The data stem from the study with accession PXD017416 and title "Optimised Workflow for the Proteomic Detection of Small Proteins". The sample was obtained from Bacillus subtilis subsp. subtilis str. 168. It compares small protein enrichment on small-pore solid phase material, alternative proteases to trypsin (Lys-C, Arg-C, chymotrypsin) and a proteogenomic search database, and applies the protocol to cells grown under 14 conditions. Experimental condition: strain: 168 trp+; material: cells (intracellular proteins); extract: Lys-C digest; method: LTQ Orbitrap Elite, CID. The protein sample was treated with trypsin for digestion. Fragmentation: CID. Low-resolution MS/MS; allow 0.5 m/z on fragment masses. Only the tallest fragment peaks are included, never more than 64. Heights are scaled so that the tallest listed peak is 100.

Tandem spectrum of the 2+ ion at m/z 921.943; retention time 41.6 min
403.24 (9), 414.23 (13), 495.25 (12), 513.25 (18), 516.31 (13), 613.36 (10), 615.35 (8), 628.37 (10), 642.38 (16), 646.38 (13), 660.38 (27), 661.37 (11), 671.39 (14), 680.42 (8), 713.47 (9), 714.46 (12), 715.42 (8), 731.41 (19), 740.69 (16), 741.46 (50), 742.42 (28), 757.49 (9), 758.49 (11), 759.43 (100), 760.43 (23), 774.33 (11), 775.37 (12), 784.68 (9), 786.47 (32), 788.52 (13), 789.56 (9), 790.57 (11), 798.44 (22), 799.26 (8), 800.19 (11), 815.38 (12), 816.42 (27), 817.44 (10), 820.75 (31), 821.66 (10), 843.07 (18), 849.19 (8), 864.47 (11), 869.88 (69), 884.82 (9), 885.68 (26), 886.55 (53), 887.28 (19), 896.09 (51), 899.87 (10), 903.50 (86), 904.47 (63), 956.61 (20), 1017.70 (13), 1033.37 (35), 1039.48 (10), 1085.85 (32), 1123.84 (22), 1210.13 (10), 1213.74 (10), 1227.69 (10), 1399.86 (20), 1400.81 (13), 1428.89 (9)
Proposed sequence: VNTEGEQEAVDTLFYK
ID confidence: almost certain
Formula: C81H123N19O30; Share of listed intensity explained: 21%; Cleavages seen: 7 of 15; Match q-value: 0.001; Measured neutral mass: 1841.871 Da
Ions assigned:
ion	m/z
b6-NH3	613.36
y5	671.39
b7-NH3	741.46
b7-NH3 isotope	742.42
b7	758.49
y6	786.47
y7	885.68
y8	956.61
b10-H2O	1039.48
y9	1085.85
y10	1213.74
y12	1399.86
y12 isotope	1400.81